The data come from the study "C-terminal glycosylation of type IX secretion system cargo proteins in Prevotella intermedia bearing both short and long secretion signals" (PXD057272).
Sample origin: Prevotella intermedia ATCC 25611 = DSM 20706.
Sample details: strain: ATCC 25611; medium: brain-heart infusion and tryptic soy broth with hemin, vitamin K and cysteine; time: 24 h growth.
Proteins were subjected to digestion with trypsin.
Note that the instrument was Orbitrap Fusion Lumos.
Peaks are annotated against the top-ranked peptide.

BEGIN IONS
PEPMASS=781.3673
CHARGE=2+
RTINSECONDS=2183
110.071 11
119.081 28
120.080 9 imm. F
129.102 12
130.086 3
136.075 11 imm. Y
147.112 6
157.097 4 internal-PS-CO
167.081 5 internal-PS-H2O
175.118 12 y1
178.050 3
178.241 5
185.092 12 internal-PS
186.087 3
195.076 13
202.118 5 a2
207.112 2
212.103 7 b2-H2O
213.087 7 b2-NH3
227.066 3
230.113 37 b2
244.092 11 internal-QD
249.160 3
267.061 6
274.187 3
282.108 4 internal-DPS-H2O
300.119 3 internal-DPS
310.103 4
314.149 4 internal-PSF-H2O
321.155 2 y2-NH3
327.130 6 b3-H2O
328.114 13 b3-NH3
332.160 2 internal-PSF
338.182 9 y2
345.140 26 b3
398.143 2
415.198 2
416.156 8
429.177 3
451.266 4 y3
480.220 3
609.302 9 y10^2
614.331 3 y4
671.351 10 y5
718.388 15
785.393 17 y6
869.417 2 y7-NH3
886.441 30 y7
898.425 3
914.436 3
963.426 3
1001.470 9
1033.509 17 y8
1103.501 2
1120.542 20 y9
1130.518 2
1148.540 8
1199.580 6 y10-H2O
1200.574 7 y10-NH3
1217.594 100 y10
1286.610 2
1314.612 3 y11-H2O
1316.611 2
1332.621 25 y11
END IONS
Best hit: TQDPSFTNGYIYR
Estimated confidence: confident
PTMs: none | Formula: C70H100N18O23 | Monoisotopic mass: 1560.7209 Da | Error: -0.5 ppm | Share of listed intensity explained: 72% | Bonds covered: 11 of 12 | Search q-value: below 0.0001 | Precursor neutral mass: 1560.720 Da | Order not fixed by the main ion series: T1-Q2